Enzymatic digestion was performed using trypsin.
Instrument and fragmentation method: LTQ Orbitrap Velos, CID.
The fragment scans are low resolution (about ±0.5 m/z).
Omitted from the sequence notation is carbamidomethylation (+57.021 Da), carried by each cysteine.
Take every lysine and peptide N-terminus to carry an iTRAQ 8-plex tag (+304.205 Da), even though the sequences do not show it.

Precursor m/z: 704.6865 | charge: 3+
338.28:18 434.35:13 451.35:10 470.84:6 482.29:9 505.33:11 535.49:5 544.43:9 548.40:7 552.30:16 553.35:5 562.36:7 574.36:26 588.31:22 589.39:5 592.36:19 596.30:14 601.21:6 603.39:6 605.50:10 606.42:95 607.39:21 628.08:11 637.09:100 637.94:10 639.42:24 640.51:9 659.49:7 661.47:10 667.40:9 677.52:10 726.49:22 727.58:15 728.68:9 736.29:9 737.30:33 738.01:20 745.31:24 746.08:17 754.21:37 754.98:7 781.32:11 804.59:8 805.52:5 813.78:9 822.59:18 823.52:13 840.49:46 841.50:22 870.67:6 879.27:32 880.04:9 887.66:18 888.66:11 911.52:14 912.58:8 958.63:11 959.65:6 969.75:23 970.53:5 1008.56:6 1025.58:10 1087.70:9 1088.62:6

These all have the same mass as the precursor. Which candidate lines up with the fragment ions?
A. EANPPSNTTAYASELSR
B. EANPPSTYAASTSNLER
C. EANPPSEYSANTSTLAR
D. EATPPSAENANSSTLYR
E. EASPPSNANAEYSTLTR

Option: D; peptide: EATPPSAENANSSTLYR.

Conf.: 99%
Ions assigned: [(338.28, "y2"), (451.35, "y3"), (552.30, "y4"), (639.42, "y5"), (726.49, "y6"), (840.49, "y7"), (911.52, "y8"), (1025.58, "y9"), (754.21, "y14^2"), (804.59, "y15^2"), (434.35, "b1"), (505.33, "b2"), (606.42, "b3"), (958.63, "b7"), (1087.70, "b8"), (544.43, "b8^2"), (637.09, "b10^2"), (737.30, "b12^2"), (969.75, "b16^2"), (1008.56, "y9-NH3"), (592.36, "b9-H2O^2"), (628.08, "b10-H2O^2"), (879.27, "b15-H2O^2"), (553.35, "y4 13C"), (607.39, "b3 13C"), (640.51, "y5 13C"), (841.50, "y7 13C"), (912.58, "y8 13C"), (959.65, "b7 13C"), (1088.62, "b8 13C")]